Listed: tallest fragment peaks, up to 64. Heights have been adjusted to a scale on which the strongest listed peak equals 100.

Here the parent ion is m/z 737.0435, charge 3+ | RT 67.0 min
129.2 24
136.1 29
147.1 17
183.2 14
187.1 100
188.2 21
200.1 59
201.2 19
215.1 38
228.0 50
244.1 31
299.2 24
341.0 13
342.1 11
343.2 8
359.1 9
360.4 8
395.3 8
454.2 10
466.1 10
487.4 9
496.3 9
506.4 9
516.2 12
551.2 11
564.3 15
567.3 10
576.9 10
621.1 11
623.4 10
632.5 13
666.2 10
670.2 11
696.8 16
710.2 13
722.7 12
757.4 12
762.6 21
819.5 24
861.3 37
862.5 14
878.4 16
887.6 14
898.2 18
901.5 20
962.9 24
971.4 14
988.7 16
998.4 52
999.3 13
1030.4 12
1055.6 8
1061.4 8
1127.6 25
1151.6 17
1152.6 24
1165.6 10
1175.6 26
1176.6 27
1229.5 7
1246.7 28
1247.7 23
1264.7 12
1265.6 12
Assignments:
  129.2 y1-H2O
  136.1 Y immonium
  147.1 y1
  187.1 a2
  215.1 b2
  244.1 y2
  454.2 y5-H2O
  466.1 y13^3+
  762.6 y14^2+
  887.6 y9
  898.2 y17^2+ or b17^2+
  962.9 y18^2+
  998.4 y19^2+
  1151.6 y11
  1264.7 y12
Proposed peptide: TLAESALQMLYTSKEAGGNPK
Probability: 99%
Close rivals: nothing close
Molecular formula: C95H157N25O33S; Calculated monoisotopic mass: 2208.1096 Da; Precursor error: -0.4 ppm; Share of listed intensity explained: 34%; Bond coverage: 9 of 20; Stretches of unproven order: T1-L2, E4-L7, Y11-T12, S13-N19

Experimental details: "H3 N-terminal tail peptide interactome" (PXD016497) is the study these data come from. Organism of origin: Xenopus laevis. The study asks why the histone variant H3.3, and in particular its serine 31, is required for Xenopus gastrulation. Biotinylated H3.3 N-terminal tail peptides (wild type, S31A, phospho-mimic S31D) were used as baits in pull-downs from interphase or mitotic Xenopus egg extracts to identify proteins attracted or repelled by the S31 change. Experimental condition: material: egg extract; extract: biotinylated H3.3 N-terminal tail peptide pull-down, streptavidin beads. Cleavage enzyme: trypsin. Spectra from Orbitrap Fusion, fragmentation method HCD. Fragments were measured at unit resolution, so match them within 0.5 m/z.